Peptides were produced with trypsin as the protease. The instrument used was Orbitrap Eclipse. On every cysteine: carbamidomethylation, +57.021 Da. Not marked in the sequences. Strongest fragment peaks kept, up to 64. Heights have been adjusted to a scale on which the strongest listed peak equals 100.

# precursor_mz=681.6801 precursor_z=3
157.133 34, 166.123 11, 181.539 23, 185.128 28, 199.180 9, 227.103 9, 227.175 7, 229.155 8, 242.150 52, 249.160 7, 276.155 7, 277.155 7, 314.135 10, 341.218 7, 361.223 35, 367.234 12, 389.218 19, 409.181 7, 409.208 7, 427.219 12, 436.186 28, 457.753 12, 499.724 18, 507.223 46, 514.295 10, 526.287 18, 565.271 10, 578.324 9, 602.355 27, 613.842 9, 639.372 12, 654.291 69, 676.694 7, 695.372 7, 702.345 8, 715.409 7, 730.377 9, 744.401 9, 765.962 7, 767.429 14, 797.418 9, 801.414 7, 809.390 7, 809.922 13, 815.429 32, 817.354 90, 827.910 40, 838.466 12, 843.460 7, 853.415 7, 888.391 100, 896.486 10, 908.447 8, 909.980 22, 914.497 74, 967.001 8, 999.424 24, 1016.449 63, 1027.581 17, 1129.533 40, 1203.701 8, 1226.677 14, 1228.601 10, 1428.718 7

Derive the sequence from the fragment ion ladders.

The neutral mass of the precursor (m/z 681.6801, 3+) is 2042.018 Da.

y ions, from the C-terminus, starting at water plus a proton (19.018):
y2 276.155: +257.137 = a gap consistent with E + K, or R + T
y3 436.186: +160.031 = C(+57.02)
y4 507.223: +71.037 = A
y5 654.291: +147.068 = F
y6 817.354: +163.063 = Y
y7 888.391: +71.037 = A
y8 1016.449: +128.058 = Q
y9 1129.533: +113.084 = L/I
y10 1228.601: +99.068 = V
y12 1428.718: +200.117 = a gap consistent with L/I + S, or T + V
Subtract the last y ion from the whole peptide (MH+): 614.31 = a gap (residues unknown)

b fragments, read from the N-terminus, starting with one proton (1.007):
b2 185.128: +184.121 = a gap consistent with A + L/I
b3 242.150: +57.022 = G
b4 389.218: +147.068 = F
b(n) 702.345: +313.127 = a gap (residues unknown)
b(n) 815.429: +113.084 = L/I
b(n) 914.497: +99.068 = V
b(n) 1027.581: +113.084 = L/I
b(n) 1226.677: +199.096 = a gap consistent with A + Q

The complement of y 1428.718 lies 226.10 from b 389.218: a gap consistent with E + P
The complement of y 1428.718 lies 87.03 from b 702.345: S

Sequence with mass gaps: <gap 184.121>GF<gap 226.10>SLVLQAYFAC<gap 257.137>. L is written for L/I.

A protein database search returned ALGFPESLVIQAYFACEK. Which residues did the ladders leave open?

184.121: AL, 184.121 by calculation
226.10: PE, 226.095 by calculation
257.137: EK, 257.138 by calculation
Its calculated mass is 2042.018 Da, and the precursor gives 2042.018.

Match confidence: 99%
Peak labels:
- 888.391: y7+
- 817.354: y6+
- 914.497: b9+
- 654.291: y5+
- 1016.449: y8+
- 242.150: b3+
- 507.223: y4+
- 1129.533: y9+
- 827.910: y14++
- 361.223: a4+
- 157.133: a2+
- 815.429: b8+
- 185.128: b2+
- 436.186: y3+
- 999.424: y8-NH3+
- 389.218: b4+
- 526.287: internal-PESLV
- 499.724: y8-H2O++
- 1027.581: b10+
- 1226.677: b12+
- 639.372: internal-PESLVI
- 427.219: internal-PESL
- 896.486: b9-H2O+
- 565.271: y9++
- 1228.601: y10+
- 314.135: internal-PES
- 227.103: internal-PE
- 797.418: b8-H2O+
- 702.345: b7+
- 409.181: y6++
- 276.155: y2+
- 341.218: internal-VIQ
- 1428.718: y12+